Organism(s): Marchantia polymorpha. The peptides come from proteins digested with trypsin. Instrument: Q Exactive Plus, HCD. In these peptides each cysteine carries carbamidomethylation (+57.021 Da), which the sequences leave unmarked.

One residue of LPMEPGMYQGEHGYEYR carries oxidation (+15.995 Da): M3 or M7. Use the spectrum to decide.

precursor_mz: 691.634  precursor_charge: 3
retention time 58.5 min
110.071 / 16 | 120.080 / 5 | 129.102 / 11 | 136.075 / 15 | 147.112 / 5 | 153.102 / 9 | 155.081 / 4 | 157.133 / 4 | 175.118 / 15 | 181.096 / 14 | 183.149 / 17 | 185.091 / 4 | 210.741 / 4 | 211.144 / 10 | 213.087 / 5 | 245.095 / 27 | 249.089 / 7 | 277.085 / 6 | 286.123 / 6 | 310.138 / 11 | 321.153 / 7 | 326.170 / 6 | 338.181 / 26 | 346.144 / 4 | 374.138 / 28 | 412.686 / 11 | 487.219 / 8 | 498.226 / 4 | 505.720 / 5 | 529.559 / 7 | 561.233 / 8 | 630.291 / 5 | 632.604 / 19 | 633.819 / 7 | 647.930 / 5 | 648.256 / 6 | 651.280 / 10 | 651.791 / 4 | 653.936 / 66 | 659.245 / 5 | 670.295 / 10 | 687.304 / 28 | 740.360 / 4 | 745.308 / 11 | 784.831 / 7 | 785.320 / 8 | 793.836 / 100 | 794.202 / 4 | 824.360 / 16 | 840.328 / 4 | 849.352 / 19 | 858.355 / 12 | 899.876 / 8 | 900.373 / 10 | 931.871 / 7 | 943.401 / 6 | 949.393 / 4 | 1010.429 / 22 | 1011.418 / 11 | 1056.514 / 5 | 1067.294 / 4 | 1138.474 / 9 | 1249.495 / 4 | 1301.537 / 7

The modification resides on M3; written in full, LPM(+15.99)EPGMYQGEHGYEYR. Modification at M3 explains y12++ at 745.308, y13++ at 793.836 and y14++ at 858.355; modification at M7 does not.

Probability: 99%
Matched peaks: [(110.07, "immonium H"), (136.08, "immonium Y"), (155.08, "int. PG"), (175.12, "y1"), (183.15, "a2"), (211.14, "b2"), (245.10, "int. PM(+15.99)"), (249.09, "int. M(+15.99)E-CO"), (277.09, "int. M(+15.99)E"), (286.12, "int. PGM"), (321.15, "y2-NH3"), (338.18, "y2"), (374.14, "int. PM(+15.99)E"), (412.69, "y6++"), (487.22, "b4"), (505.72, "y8++"), (561.23, "y9-NH3++"), (630.29, "y4"), (651.28, "y10++"), (653.94, "y16+++"), (659.25, "int. PM(+15.99)EPGM"), (670.30, "p-CH4SO+++"), (687.30, "y5"), (745.31, "y12++"), (784.83, "y13-H2O++"), (785.32, "y13-NH3++"), (793.84, "y13++"), (824.36, "y6"), (849.35, "y14-H2O++"), (858.36, "y14++"), (899.88, "y15-CH4SO++"), (900.37, "y15-CH4SO++ isotope"), (931.87, "y15++"), (1010.43, "y8"), (1138.47, "y9"), (1301.54, "y10")]